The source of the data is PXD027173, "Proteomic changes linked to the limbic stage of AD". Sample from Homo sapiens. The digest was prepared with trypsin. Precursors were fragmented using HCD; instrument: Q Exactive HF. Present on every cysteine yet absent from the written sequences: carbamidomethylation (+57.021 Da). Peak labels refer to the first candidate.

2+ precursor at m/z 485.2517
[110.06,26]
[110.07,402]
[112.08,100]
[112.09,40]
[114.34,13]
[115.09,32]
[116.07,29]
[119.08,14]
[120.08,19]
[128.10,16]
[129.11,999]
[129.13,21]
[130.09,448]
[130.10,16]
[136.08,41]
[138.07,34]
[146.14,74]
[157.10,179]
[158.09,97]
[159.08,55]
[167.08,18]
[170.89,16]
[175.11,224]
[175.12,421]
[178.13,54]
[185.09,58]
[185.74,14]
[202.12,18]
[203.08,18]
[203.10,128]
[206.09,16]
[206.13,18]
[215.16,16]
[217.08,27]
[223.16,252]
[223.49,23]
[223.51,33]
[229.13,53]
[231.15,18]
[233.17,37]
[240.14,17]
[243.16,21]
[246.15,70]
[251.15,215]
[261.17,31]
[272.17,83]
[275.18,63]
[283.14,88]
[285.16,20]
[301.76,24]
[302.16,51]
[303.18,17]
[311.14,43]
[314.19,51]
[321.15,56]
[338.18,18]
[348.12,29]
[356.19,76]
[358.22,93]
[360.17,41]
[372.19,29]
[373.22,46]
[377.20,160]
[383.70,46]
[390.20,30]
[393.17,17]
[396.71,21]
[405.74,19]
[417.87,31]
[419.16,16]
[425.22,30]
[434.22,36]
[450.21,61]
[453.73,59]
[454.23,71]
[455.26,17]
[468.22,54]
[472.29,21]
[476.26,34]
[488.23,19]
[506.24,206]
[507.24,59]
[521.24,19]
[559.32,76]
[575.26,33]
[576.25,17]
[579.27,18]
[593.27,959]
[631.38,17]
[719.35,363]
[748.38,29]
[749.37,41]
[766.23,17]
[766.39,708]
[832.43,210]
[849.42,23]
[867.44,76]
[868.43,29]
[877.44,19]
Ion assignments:
mz,ion
175.12,y1 +R
373.22,y3 +PT
472.29,y4 +V
559.32,y5 +S
719.35,y6 +C
832.43,y7 +L
251.15,b2 +HL
158.09,y1-NH3
356.19,y3-NH3
455.26,y4-NH3
393.17,b3-H2O
579.27,b5-H2O
223.16,a2
110.07,immonium H
112.09,immonium R-NH3
Best candidate: HLCSVPTR
Certainty: 99%
Formula: C40H68N14O12S
Calculated mass: 968.4862 Da
Error: +2.7 ppm
Bonds covered: 6 of 7
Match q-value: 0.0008
From protein: AP-2 complex subunit alpha-2 (AP2A2, O94973)
Position in protein: 530-537
Protein's organism: Homo sapiens